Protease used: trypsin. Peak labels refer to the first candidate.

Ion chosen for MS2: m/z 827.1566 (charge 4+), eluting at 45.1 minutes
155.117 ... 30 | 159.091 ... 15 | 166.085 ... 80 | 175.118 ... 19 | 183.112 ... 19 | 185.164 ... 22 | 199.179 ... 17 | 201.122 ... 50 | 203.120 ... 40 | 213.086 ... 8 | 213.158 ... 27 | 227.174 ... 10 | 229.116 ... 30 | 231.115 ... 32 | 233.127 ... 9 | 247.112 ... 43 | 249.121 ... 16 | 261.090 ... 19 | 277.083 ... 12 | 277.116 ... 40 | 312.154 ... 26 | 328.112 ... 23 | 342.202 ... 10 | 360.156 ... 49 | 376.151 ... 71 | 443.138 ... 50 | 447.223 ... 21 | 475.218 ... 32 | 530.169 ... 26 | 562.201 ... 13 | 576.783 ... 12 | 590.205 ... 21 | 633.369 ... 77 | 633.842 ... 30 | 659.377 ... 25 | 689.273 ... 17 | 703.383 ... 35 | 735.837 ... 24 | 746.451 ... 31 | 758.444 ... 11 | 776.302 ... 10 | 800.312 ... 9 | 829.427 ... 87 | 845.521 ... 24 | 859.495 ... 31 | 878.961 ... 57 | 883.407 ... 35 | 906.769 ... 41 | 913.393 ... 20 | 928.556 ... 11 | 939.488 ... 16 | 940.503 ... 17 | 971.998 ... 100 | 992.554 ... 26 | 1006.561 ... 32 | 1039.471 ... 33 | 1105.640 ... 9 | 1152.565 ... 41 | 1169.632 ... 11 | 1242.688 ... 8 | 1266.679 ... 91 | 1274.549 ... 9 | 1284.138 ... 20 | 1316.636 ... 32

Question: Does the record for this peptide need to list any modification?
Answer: Yes. Modification entry: oxidation on M2 and oxidation on M20.

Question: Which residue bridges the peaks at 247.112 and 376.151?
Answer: The distance between the peaks is 129.039, which fits the residue mass of glutamate (E), 129.043.

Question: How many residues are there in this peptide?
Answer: Number of residues: 27.

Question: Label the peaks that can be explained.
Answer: 175.118 is y1 +R, 633.369 is y5, 746.451 is y6 +L, 845.521 is y7 +V, 992.554 is y8 +M[Oxidation], 1105.640 is y9 +L, 1242.688 is y10 +H, 703.383 is y11^2 +Y, 829.427 is y13^2 +HD, 878.961 is y14^2 +V, 971.998 is y15^2 +W, 906.769 is y22^3, 247.112 is b2 +VM[Oxidation], 376.151 is b3 +E, 475.218 is b4 +V, 928.556 is y8-CH4SO, 183.112 is b2-CH4SO, 312.154 is b3-CH4SO, 447.223 is a4, 328.112 is int(PDD), 342.202 is int(EVI), 443.138 is int(PDDD), 590.205 is int(PDDDF), 689.273 is int(PDDDFV), 159.091 is Imm-W

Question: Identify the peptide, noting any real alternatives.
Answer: VM[Oxidation]EVISPDDDFVWVHDYHLM[Oxidation]VLPTFLR, secure